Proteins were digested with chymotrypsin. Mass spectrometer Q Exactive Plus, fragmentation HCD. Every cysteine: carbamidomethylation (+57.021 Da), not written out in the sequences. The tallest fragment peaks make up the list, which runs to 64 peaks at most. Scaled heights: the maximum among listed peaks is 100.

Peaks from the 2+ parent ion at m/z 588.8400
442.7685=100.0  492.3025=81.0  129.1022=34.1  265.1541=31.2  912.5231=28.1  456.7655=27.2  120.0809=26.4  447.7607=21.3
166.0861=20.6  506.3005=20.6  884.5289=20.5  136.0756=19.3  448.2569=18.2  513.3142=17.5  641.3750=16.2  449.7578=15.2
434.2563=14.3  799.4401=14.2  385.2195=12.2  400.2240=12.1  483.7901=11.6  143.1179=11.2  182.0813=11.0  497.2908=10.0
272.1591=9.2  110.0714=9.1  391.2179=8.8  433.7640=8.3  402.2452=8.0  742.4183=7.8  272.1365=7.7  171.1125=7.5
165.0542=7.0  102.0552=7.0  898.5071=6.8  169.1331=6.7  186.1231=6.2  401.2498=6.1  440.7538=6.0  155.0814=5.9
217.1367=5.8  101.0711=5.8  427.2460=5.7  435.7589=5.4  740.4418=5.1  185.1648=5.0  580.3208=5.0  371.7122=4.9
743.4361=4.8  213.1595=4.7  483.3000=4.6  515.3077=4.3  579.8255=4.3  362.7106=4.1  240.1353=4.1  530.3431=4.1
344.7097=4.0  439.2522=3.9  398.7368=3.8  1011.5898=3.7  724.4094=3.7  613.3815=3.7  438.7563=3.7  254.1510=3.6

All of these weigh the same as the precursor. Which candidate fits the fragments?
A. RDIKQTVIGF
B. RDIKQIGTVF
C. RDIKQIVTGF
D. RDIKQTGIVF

D: RDIKQTGIVF. b and y ions that find a matching peak: 9 for A, 10 for B, 7 for C and 14 for D.

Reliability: 99%
Ions assigned: y2 = 265.1541 | b8 = 912.5231 | b8 2+ = 456.7655 | imm. F = 120.0809 | b8-H2O 2+ = 447.7607 | y1 = 166.0861 | b9 2+ = 506.3005 | a8 = 884.5289 | b8-NH3 2+ = 448.2569 | b4 = 513.3142 | b5 = 641.3750 | b7 = 799.4401 | b3 = 385.2195 | b7 2+ = 400.2240 | b9-H2O 2+ = 497.2908 | TGI internal = 272.1591 | b7-H2O 2+ = 391.2179 | b6 = 742.4183 | b2 = 272.1365 | imm. Q = 101.0711 | precursor-NH3 2+ = 580.3208 | b6 2+ = 371.7122 | b6-H2O 2+ = 362.7106 | b9 = 1011.5898 | b6-H2O = 724.4094 | TGI-H2O internal = 254.1510